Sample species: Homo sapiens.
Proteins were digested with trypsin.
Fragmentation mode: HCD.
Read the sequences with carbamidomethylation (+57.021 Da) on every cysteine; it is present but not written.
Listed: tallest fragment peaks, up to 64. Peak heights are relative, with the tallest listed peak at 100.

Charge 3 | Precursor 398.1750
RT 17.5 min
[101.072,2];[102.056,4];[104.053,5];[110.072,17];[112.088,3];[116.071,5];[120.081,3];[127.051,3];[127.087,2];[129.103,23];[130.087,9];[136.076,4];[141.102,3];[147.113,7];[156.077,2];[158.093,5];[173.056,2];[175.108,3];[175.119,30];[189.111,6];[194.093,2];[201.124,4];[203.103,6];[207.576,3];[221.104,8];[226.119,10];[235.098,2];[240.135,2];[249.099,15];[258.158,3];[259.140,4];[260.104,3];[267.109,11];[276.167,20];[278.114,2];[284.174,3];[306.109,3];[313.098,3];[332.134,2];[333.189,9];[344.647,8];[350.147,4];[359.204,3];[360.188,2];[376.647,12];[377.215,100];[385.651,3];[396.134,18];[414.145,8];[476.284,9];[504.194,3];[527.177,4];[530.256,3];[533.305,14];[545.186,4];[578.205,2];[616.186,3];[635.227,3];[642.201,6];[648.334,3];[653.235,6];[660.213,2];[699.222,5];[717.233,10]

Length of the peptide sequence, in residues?
Its length is 10 residues.

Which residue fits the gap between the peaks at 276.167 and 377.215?
The peaks are 101.048 apart, matching threonine (T) with residue mass 101.048.

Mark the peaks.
{"377.22": "y3", "175.12": "y1", "276.17": "y2", "396.13": "b3-H2O", "110.07": "imm(H)", "249.10": "b2-H2O", "533.31": "y5", "267.11": "b2", "717.23": "b6", "476.28": "y4", "414.15": "b3", "642.20": "b5-H2O", "203.10": "internal TT", "189.11": "y3^2+", "653.24": "b6-CH4SO", "699.22": "b6-H2O", "104.05": "imm(M)", "158.09": "y1-NH3", "102.06": "a1", "259.14": "y2-NH3", "201.12": "internal VT", "527.18": "b4-H2O", "350.15": "b3-CH4SO", "545.19": "b4", "359.20": "y3-H2O", "175.11": "internal TT-CO", "648.33": "y6", "207.58": "b3^2+", "112.09": "imm(R-NH3)", "258.16": "y2-H2O", "360.19": "y3-NH3", "660.21": "b5", "173.06": "internal DG"}

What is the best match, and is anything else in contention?
EHM[+15.9949]MDGVTTR [99%]

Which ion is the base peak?
Identity of m/z 377.215: y3 - the last 3 residues (TTR), charge 1+.